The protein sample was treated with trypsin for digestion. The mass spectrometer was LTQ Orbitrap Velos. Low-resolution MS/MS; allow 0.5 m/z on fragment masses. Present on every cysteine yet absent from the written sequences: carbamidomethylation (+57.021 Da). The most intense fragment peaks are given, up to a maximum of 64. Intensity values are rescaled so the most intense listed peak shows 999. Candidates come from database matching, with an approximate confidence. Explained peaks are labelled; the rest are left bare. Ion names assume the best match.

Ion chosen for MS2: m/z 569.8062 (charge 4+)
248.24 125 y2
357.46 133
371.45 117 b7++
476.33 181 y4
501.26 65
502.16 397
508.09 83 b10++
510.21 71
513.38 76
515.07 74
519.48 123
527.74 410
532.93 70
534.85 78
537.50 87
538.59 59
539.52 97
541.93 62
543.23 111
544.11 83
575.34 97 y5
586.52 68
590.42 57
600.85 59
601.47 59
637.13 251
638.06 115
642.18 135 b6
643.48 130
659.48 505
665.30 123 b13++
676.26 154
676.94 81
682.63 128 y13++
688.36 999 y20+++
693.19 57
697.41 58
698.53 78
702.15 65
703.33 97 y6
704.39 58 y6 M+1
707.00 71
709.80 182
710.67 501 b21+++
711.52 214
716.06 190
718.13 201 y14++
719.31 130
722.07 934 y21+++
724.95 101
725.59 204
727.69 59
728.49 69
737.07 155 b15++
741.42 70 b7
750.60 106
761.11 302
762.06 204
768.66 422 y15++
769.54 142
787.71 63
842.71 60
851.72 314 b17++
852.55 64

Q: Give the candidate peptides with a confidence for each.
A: ITGKNQVTATKADGSTQVIDTK
How sure: confident, 99%

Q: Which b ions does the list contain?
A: b6, b7, b10, b13, b15, b17 and b21.

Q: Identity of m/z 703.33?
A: Peak at m/z 703.33, assigned y6: the last 6 residues (QVIDTK), charge 1+.

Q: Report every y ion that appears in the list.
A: y2, y4, y5, y6, y13, y14, y15, y20 and y21.

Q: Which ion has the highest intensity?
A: m/z 688.36 is assigned as y20+++, that is, the last 20 residues (GKNQVTATKADGSTQVIDTK), charge 3+.